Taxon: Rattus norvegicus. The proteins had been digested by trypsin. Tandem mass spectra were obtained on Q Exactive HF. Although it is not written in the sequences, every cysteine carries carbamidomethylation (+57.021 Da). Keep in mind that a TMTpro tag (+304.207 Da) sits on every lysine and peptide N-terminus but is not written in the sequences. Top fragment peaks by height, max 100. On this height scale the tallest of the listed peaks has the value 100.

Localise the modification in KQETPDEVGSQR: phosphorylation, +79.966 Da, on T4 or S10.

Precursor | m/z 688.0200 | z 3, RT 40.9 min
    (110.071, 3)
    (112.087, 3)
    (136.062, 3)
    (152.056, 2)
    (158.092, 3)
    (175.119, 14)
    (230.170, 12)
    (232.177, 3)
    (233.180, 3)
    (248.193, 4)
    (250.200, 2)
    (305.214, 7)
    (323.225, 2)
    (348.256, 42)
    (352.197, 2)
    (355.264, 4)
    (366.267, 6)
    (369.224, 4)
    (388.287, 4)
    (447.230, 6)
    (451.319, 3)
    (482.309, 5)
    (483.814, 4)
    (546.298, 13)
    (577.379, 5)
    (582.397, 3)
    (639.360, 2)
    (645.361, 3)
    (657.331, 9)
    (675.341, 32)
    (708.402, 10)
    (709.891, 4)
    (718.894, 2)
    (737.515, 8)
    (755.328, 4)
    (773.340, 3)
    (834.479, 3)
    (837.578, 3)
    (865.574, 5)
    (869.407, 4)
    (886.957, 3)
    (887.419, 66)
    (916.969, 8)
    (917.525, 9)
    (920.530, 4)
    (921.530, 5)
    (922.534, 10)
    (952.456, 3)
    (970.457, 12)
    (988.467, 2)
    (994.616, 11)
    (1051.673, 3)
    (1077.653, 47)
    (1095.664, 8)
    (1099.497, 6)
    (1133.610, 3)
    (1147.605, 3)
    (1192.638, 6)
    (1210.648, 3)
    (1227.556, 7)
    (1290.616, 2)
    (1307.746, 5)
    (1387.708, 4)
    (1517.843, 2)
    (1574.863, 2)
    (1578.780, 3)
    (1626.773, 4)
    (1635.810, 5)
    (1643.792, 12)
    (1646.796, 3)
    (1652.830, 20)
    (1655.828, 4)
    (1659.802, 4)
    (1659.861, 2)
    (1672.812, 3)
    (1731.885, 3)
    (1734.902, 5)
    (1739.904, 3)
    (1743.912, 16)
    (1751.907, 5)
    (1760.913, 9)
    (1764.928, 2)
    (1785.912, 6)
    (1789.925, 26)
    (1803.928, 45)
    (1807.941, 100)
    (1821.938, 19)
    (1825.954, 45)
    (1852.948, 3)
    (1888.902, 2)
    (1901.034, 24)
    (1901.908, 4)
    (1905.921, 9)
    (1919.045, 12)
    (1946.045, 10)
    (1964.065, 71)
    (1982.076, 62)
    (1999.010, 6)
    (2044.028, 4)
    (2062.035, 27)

It is T4, and not S10, that fits y5 at 546.298, y6 at 675.341 and y8 at 887.419. The site is T4, that is, KQET(+79.97)PDEVGSQR.

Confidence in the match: 99%
Matched peaks:
mz,ion
175.119,y1
447.230,y4
546.298,y5
675.341,y6
887.419,y8
737.515,b1
865.574,b2
994.616,b3
1387.708,b6
158.092,y1-17
657.331,y6-18
773.340,y7-17
869.407,y8-18
970.457,y9-98
1099.497,y10-98
1227.556,y11-98
1077.653,b4-98
709.891,b7-98^2
1517.843,b8-98
1574.863,b9-98
1655.828,b9-17
837.578,a2
2062.035,prec
112.087,imm. R-17
305.214,tag ion